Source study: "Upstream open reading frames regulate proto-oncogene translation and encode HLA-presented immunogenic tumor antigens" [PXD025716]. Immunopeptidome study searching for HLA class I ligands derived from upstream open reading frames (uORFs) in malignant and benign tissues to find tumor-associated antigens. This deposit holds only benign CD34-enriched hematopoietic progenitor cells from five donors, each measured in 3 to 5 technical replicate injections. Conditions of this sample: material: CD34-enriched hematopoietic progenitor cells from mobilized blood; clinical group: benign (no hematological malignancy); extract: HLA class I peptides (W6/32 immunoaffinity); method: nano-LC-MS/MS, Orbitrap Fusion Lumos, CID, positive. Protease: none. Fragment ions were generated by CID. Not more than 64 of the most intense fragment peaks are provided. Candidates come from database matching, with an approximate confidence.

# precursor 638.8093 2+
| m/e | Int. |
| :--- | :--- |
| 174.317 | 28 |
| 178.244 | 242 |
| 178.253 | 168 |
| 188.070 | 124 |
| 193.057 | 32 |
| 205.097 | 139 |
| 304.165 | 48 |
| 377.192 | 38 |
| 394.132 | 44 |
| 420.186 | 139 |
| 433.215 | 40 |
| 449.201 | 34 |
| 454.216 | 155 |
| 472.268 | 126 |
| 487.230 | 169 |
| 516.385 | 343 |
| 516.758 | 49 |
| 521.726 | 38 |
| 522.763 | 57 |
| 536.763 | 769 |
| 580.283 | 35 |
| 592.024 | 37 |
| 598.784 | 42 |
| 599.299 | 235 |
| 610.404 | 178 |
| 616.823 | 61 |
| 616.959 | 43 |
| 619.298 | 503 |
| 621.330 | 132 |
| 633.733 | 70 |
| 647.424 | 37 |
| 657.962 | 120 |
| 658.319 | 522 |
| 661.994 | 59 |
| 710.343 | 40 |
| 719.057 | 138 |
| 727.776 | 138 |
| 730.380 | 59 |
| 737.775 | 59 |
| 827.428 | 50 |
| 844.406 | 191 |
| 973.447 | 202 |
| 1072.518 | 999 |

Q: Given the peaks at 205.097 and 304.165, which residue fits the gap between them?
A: Observed 99.068, residue mass 99.068, matched to valine (V).

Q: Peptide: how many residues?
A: It has 9 residues.

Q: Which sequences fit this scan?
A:
1) REFWPQEVW, probability 99%

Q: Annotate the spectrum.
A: {"y_1": 205.10, "y_2": 304.17, "b_3": 433.22, "b_7++": 487.23, "b_8++": 536.76, "b_4": 619.30, "y_5": 658.32, "b_6": 844.41, "b_7": 973.45, "b_8": 1072.52}

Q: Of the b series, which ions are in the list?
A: b3, b4, b6, b7 and b8.